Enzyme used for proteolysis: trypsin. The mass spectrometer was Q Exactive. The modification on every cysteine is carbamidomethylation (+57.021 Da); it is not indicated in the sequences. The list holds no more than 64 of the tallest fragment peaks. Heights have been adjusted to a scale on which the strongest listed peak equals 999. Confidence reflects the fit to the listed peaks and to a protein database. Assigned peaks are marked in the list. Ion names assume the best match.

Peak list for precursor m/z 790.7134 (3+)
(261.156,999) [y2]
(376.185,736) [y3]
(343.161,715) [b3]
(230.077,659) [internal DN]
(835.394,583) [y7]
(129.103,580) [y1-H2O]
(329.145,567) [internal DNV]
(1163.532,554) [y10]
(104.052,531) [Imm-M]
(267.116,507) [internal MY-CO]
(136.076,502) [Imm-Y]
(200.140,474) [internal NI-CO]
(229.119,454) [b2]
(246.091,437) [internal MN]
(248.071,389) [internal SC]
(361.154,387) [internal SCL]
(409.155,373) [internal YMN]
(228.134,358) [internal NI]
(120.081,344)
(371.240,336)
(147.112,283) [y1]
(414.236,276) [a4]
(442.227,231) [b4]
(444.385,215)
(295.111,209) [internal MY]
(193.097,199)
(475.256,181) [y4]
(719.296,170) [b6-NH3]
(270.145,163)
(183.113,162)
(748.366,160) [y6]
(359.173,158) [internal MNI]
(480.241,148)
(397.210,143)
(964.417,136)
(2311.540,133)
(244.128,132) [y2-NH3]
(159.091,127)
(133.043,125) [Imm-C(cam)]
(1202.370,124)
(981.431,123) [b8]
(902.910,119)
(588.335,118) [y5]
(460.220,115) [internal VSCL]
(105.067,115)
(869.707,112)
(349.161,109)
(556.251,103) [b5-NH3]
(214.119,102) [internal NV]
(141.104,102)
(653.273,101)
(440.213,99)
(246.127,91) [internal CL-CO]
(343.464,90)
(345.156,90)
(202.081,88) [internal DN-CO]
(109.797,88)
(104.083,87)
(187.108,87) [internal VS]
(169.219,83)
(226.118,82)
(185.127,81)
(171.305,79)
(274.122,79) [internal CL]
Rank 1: LDNVMYMNIINDVSCLVDNK (99%)
Calculated monoisotopic mass: 2369.1065 Da; Precursor error: +5.0 ppm; Explained intensity: 78%; Source protein: Transposase (putative) YhgA-like domain-containing protein (HMPREF9195_00095, A0AA87NSU3); Protein positions: 50-69